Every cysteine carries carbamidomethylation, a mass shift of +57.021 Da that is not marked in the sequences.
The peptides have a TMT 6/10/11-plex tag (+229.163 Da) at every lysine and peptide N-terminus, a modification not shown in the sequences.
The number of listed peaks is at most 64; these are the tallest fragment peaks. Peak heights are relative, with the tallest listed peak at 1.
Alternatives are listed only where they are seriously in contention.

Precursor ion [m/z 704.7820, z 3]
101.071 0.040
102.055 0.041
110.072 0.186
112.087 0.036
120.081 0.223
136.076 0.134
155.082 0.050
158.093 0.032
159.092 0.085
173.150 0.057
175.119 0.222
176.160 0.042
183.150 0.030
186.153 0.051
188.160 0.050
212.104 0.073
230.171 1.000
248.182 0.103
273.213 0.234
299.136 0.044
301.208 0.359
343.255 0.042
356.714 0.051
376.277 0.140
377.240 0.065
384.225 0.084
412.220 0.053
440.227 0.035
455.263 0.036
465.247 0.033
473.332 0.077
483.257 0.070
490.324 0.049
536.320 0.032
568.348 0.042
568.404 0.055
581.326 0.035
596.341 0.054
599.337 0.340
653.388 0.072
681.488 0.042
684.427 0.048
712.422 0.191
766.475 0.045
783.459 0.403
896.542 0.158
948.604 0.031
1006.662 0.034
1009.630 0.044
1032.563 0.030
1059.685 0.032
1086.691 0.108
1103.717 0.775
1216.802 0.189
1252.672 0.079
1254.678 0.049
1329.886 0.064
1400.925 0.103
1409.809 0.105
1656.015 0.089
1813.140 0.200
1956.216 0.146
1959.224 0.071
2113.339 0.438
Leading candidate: APGSGLALLPLKITFR [secure, 99%]
Modified residues: only the fixed ones; Elemental formula: C94[13C]8H172N22[15N]2O23; Calculated mass: 2111.3236 Da; Bonds covered: 9 of 15; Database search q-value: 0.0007; Protein's organism: Homo sapiens; Observed mass: 2111.324 Da
Labelled peaks: y1 at 175.119 | y4 at 536.320 | y6 at 1006.662 | y7 at 1103.717 | y8 at 1216.802 | y9 at 1329.886 | y10 at 1400.925 | b1 at 301.208 | b5 at 599.337 | b6 at 712.422 | b7 at 783.459 | b8 at 896.542 | b9 at 1009.630 | y1-NH3 at 158.093 | y7-NH3 at 1086.691 | b5-H2O at 581.326 | a1 at 273.213 | a6 at 684.427 | internal PG at 155.082 | internal PGSG at 299.136 | internal PGSGL at 412.220 | internal PGSGLA at 483.257 | internal PLK at 568.404 | internal LPLK at 681.488 | immonium R-NH3 at 112.087 | immonium F at 120.081 | tag ion at 230.171

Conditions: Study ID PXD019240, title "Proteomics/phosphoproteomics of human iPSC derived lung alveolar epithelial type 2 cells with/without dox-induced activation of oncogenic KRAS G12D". The sample derives from Homo sapiens. Recorded for this sample: strain: iPSC line with NKX2-1 GFP and SFTPC tdTomato reporters; material: iPSC-derived alveolar epithelial type 2 cells; genotype: doxycycline-inducible KRAS G12D in AAVS1; extract: whole proteome; tmt mix: doxycycline vs vehicle. Protease used: trypsin. For these measurements the instrument was Q Exactive HF-X. Charge deconvolution was applied to those fragments whose charge was readable.